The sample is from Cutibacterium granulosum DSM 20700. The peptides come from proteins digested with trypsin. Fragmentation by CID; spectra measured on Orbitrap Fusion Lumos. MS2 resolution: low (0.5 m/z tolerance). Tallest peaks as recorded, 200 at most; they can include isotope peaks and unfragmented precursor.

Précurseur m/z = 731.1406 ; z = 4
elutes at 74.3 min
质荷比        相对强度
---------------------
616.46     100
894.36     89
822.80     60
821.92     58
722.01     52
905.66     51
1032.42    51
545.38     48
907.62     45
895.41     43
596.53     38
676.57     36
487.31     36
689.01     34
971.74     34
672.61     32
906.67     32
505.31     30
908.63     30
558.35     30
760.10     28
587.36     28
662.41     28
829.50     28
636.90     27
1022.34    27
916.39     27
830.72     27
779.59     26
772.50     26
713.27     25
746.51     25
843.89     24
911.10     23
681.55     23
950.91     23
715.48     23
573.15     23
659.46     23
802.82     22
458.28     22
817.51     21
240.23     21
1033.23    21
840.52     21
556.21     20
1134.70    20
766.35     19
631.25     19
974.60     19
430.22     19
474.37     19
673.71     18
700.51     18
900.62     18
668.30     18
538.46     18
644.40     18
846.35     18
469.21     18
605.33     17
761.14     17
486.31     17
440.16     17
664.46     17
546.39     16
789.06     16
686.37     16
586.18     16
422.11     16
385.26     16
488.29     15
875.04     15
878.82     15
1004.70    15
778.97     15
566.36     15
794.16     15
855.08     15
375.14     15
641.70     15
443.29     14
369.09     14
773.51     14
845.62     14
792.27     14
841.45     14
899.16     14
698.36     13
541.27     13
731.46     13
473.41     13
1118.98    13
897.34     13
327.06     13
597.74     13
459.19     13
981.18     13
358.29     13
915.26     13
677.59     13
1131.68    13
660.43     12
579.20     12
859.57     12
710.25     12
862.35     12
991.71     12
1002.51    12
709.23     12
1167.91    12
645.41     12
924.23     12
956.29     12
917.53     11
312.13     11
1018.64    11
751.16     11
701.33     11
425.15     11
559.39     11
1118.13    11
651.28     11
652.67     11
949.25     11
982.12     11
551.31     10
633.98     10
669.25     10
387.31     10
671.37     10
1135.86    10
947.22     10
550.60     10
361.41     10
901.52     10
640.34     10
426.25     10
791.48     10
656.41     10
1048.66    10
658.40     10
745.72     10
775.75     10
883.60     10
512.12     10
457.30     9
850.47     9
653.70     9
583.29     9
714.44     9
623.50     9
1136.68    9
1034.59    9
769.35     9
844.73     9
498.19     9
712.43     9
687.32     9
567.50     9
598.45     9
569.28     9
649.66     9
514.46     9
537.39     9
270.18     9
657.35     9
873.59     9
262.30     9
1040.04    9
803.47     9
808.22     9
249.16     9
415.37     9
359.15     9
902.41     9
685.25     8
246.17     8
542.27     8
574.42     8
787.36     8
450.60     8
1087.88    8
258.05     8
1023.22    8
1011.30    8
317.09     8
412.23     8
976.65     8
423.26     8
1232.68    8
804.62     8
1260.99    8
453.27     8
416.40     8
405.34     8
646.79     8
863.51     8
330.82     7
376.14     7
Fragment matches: 387.31: y3; 486.31: y4; 817.51: y14 2+; 545.38: y14 3+; 894.36: y16 2+; 1032.42: y18 2+; 689.01: y18 3+; 1232.68: y22 2+; 458.28: b5; 587.36: b6; 787.36: b8; 1134.70: b11; 976.65: b19 2+; 1135.86: b11 isotope
Top candidate: LSSGIEVTAYIPGIGHN[+0.9840]LQEHSMVLVR, weak or LSSGIEVTAYIPGIGHNLQ[+0.9840]EHSMVLVR, very weak
Same sequence; the site is what is uncertain.
From protein: Small ribosomal subunit protein uS12 (rpsL, A0A9X5LUR3)
Protein positions: 57-83
Organism: Cutibacterium granulosum